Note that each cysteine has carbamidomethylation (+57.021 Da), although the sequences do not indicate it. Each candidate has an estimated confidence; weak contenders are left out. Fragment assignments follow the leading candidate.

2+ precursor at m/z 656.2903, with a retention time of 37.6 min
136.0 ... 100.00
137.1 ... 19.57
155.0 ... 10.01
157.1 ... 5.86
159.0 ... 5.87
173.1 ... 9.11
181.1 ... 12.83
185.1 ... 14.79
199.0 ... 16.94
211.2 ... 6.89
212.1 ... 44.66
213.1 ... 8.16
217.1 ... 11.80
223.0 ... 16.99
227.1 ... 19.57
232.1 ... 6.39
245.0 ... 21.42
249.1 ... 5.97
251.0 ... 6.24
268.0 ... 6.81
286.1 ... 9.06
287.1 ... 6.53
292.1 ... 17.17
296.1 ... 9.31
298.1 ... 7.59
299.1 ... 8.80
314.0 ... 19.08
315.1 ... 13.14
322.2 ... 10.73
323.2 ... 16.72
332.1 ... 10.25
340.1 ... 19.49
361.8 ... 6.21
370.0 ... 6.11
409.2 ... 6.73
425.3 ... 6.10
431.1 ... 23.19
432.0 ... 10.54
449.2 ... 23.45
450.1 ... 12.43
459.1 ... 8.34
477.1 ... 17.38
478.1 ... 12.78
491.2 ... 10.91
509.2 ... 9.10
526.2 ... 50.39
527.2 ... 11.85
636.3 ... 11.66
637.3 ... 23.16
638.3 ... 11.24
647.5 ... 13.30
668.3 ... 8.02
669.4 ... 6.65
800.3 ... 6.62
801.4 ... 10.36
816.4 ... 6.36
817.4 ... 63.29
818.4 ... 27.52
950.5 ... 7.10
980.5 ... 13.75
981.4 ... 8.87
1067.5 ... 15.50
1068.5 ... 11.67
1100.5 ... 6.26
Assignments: 136.0: immonium Y; 155.0: y1; 159.0: immonium W; 212.1: y2; 217.1: a2; 227.1: b2-H2O; 245.0: b2; 314.0: b3-H2O; 322.2: y3-H2O; 323.2: y3-NH3; 332.1: b3; 340.1: y3; 409.2: y6²⁺; 477.1: b4-H2O; 509.2: y4-NH3; 526.2: y4; 527.2: y4 13C; 637.3: y5-NH3; 638.3: y5-NH3 13C; 647.5: parent-H2O²⁺; 800.3: y6-NH3; 817.4: y6; 818.4: y6 13C; 980.5: y7; 981.4: y7 13C; 1067.5: y8; 1068.5: y8 13C; 1100.5: b8
Proposed sequence: EDSYYQWQGK(+8.01)
Chance of being right: 0.99
Next best: n/a
Formula: C53[13C]6H78N12[15N]2O20
Calculated monoisotopic mass: 1310.5659 Da
Bonds covered: 7 of 9
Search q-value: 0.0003
Source protein: Probable secreted beta-glucosidase UTH1 (UTH1, P36135)
Protein positions: 250-259

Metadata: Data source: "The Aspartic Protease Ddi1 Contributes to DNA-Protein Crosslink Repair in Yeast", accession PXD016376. Sample species: Saccharomyces cerevisiae. The sample: material: chromatin fraction. Proteins were subjected to digestion with trypsin. MS2 spectra: HCD, acquired on Orbitrap Fusion. Low-resolution MS/MS; allow 0.5 m/z on fragment masses.